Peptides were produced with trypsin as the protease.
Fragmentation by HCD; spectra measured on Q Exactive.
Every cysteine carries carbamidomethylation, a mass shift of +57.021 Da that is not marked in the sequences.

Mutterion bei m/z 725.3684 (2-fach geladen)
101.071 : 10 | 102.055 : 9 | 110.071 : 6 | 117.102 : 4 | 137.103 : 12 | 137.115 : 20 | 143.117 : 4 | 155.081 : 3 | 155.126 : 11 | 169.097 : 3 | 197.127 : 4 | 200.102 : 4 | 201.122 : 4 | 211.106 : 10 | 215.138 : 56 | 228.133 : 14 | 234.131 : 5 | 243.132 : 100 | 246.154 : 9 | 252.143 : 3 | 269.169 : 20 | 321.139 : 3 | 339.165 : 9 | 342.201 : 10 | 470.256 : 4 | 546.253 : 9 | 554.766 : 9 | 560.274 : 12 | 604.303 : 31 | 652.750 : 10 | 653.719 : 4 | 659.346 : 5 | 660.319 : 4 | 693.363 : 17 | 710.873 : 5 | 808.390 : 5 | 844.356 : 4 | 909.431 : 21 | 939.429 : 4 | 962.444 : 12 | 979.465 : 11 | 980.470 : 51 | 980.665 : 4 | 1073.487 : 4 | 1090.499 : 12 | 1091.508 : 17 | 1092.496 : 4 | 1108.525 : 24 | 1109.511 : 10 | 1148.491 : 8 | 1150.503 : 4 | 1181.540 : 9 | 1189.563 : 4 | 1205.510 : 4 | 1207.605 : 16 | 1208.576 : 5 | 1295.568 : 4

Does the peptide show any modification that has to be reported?
Affirmative: a heavy SILAC label on R8 and a heavy SILAC label on K12.

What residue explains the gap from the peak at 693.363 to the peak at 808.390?
The residue mass of aspartate (D) is 115.027, which matches the gap of 115.027.

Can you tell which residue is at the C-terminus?
Lysine, i.e. K.

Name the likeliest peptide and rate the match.
LEVQATDR[Label:13C(6)15N(4)]EENK[Label:13C(6)15N(2)] (confidence 0.99)

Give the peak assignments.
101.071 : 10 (Imm-Q) | 102.055 : 9 (Imm-E) | 110.071 : 6 (unassigned) | 117.102 : 4 (unassigned) | 137.103 : 12 (unassigned) | 137.115 : 20 (y1-H2O) | 143.117 : 4 (unassigned) | 155.081 : 3 (unassigned) | 155.126 : 11 (y1) | 169.097 : 3 (unassigned) | 197.127 : 4 (unassigned) | 200.102 : 4 (int(QA)) | 201.122 : 4 (unassigned) | 211.106 : 10 (unassigned) | 215.138 : 56 (a2) | 228.133 : 14 (int(VQ)) | 234.131 : 5 (unassigned) | 243.132 : 100 (b2) | 246.154 : 9 (unassigned) | 252.143 : 3 (y2-NH3) | 269.169 : 20 (y2) | 321.139 : 3 (unassigned) | 339.165 : 9 (unassigned) | 342.201 : 10 (b3) | 470.256 : 4 (b4) | 546.253 : 9 (y9-NH3²⁺) | 554.766 : 9 (y9²⁺) | 560.274 : 12 (unassigned) | 604.303 : 31 (y10²⁺) | 652.750 : 10 (unassigned) | 653.719 : 4 (unassigned) | 659.346 : 5 (unassigned) | 660.319 : 4 (y11-NH3²⁺) | 693.363 : 17 (y5) | 710.873 : 5 (unassigned) | 808.390 : 5 (y6) | 844.356 : 4 (unassigned) | 909.431 : 21 (y7) | 939.429 : 4 (unassigned) | 962.444 : 12 (y8-H2O) | 979.465 : 11 (unassigned) | 980.470 : 51 (y8) | 980.665 : 4 (unassigned) | 1073.487 : 4 (unassigned) | 1090.499 : 12 (y9-H2O) | 1091.508 : 17 (y9-NH3) | 1092.496 : 4 (unassigned) | 1108.525 : 24 (y9) | 1109.511 : 10 (unassigned) | 1148.491 : 8 (unassigned) | 1150.503 : 4 (unassigned) | 1181.540 : 9 (b10) | 1189.563 : 4 (unassigned) | 1205.510 : 4 (unassigned) | 1207.605 : 16 (y10) | 1208.576 : 5 (unassigned) | 1295.568 : 4 (unassigned)

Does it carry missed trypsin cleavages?
Zero.